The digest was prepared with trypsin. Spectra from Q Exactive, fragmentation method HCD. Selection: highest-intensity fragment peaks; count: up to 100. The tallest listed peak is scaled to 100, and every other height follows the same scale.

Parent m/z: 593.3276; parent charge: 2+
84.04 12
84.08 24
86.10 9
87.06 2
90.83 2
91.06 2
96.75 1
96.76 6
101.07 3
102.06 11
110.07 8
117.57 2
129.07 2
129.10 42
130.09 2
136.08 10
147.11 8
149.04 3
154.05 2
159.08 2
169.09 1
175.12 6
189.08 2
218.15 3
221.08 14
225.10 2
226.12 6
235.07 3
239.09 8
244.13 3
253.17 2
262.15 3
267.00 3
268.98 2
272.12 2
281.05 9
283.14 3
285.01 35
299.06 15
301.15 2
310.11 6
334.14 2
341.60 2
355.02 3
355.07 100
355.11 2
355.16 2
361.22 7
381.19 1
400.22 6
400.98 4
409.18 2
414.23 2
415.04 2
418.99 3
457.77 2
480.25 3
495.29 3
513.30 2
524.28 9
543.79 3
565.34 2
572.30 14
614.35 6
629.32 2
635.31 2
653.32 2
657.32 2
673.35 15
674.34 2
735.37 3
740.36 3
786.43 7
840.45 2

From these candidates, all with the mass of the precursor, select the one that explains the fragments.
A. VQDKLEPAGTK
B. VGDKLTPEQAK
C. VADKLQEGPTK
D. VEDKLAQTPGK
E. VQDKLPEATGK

B, sequence VGDKLTPEQAK. Match counts for b and y ions: 2 for A, 12 for B, 3 for C, 2 for D and 2 for E.

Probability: 99%
Fragment ions: imm(E-H2O) (84.04), imm(K-NH3) (84.08), imm(L/I) (86.10), imm(Q) (101.07), imm(E) (102.06), a2 (129.10), y1-NH3 (130.09), y1 (147.11), y2 (218.15), a3 (244.13), b3 (272.12), int GDK (301.15), int PEQ (355.16), b4 (400.22), y8^2+ (457.77), b5-H2O (495.29), b5 (513.30), y10^2+ (543.79), y5 (572.30), b6 (614.35), y6 (673.35), y7 (786.43), b8 (840.45)